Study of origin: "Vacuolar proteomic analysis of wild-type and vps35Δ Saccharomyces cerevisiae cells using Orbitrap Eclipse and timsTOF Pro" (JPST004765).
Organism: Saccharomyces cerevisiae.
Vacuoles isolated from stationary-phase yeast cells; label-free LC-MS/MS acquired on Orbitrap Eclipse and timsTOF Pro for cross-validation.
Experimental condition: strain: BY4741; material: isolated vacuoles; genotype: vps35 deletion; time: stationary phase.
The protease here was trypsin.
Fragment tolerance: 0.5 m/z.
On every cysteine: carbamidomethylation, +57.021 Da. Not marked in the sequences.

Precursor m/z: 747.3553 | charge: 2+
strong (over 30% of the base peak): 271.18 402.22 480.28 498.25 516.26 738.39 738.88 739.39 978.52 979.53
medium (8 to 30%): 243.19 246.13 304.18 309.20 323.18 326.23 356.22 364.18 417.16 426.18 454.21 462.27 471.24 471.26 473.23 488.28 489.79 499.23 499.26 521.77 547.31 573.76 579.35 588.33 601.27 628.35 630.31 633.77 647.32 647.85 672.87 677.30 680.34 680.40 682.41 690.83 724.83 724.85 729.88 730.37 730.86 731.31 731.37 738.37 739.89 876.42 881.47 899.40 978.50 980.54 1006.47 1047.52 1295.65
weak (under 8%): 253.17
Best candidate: QAAMNPSNTVFDAK, very high
Mods: none
Elemental formula: C63H100N18O22S
Theoretical neutral mass: 1492.6980 Da
Intensity explained: 45%
Backbone bonds with an ion: 8 of 13
Termini: one end was not made by the enzyme
Stretches of unproven order: Q1-A2, S7-N8, F11-K14
Peak labels:
* 243.19 = a3+
* 253.17 = b3-H2O+
* 271.18 = b3+
* 402.22 = b4+
* 462.27 = y4-H2O+
* 480.28 = y4+
* 488.28 = a5+
* 489.79 = y9++
* 498.25 = b5-H2O+
* 516.26 = b5+
* 579.35 = y5+
* 647.85 = y12++
* 680.34 = y6+
* 682.41 = b7-H2O+
* 738.39 = parent-H2O++
* 881.47 = y8+
* 978.52 = y9+
* 979.53 = y9+ isotope